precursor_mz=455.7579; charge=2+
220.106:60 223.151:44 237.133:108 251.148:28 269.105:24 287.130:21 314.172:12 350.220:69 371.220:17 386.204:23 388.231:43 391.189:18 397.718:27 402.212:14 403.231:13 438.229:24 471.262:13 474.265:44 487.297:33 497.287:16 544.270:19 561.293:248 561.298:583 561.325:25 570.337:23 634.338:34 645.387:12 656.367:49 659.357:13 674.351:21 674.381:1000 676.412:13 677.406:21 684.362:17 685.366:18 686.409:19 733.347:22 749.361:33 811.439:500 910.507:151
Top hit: VHISAVER
Confidence: confident, 99%
Elemental formula: C39H67N13O12; Theoretical neutral mass: 909.5032 Da; Error: -2.2 ppm; Share of listed intensity explained: 75%; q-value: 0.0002; Specificity: one end was not made by the enzyme; Order not shown by the fragments: V6-R8
Assignments:
220.106:60 [?] 223.151:44 [?] 237.133:108 [b2] 251.148:28 [internal HI] 269.105:24 [?] 287.130:21 [?] 314.172:12 [?] 350.220:69 [b3] 371.220:17 [?] 386.204:23 [y3-NH3] 388.231:43 [?] 391.189:18 [?] 397.718:27 [?] 402.212:14 [?] 403.231:13 [y3] 438.229:24 [?] 471.262:13 [?] 474.265:44 [y4] 487.297:33 [?] 497.287:16 [?] 544.270:19 [y5-NH3] 561.293:248 [?] 561.298:583 [y5] 561.325:25 [?] 570.337:23 [?] 634.338:34 [?] 645.387:12 [?] 656.367:49 [y6-H2O] 659.357:13 [?] 674.351:21 [?] 674.381:1000 [y6] 676.412:13 [?] 677.406:21 [?] 684.362:17 [?] 685.366:18 [?] 686.409:19 [?] 733.347:22 [?] 749.361:33 [?] 811.439:500 [y7] 910.507:151 [prec]

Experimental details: In terms of species, the sample is from Caulobacter vibrioides NA1000. Recorded for this sample: strain: NA1000; medium: PYE. Proteins were cut into peptides with trypsin. Instrument: timsTOF Pro.